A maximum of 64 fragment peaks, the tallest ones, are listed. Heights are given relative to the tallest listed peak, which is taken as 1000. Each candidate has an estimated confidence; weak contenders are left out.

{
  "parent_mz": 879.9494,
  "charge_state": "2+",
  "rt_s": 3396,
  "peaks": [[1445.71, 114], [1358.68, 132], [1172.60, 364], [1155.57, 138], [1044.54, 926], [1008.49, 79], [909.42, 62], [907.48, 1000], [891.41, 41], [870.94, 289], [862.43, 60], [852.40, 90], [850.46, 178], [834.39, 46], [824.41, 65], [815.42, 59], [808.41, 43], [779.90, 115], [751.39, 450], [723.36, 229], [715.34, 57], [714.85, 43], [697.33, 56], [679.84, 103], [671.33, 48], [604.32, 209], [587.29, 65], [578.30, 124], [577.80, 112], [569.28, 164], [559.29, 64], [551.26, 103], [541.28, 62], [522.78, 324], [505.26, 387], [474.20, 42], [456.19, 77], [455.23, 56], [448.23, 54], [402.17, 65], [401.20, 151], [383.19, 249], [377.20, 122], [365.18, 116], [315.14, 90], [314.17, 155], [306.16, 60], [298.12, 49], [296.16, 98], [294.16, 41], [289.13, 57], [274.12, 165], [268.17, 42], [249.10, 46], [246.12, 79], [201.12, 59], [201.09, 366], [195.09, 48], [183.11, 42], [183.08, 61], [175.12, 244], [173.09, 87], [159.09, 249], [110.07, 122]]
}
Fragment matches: 110.07 -> imm. H | 159.09 -> imm. W | 173.09 -> a2 | 175.12 -> y1 | 183.08 -> b2-H2O | 195.09 -> internal HG | 201.09 -> b2 | 246.12 -> internal SW-CO | 274.12 -> internal SW | 289.13 -> y2-NH3 | 294.16 -> internal HGV | 296.16 -> b3-H2O | 306.16 -> y2 | 314.17 -> b3 | 315.14 -> internal WQ | 377.20 -> y3 | 383.19 -> b4-H2O | 401.20 -> b4 | 448.23 -> y4 | 505.26 -> y5 | 522.78 -> y10++ | 569.28 -> b5-H2O | 578.30 -> y11-NH3++ | 604.32 -> y6 | 671.33 -> y12-NH3++ | 679.84 -> y12++ | 697.33 -> b6-H2O | 714.85 -> y13-NH3++ | 715.34 -> b6 | 723.36 -> y13++ | 751.39 -> y7 | 779.90 -> y14++ | 815.42 -> y15++ | 824.41 -> a7 | 834.39 -> b7-H2O | 850.46 -> y8 | 852.40 -> b7 | 870.94 -> precursor-H2O++ | 891.41 -> b8-H2O | 907.48 -> y9 | 909.42 -> b8 | 1008.49 -> b9 | 1044.54 -> y10 | 1172.60 -> y11 | 1358.68 -> y12 | 1445.71 -> y13
Peptide call: EALSWQHGVFVGAAMR (almost certain)
Modifications: none
Calculated monoisotopic mass: 1757.8672 Da
Precursor mass error: +9.7 ppm
Intensity explained: 87%
Bond coverage: 15 of 15
Source protein: Phosphoenolpyruvate carboxykinase, cytosolic [GTP] (PCK1, P35558)
Protein positions: 446-461
Termini: one end was not made by the enzyme

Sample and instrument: In terms of species, the sample is from Homo sapiens. Digestion enzyme: trypsin. Fragment spectra were generated by HCD and measured on Q Exactive.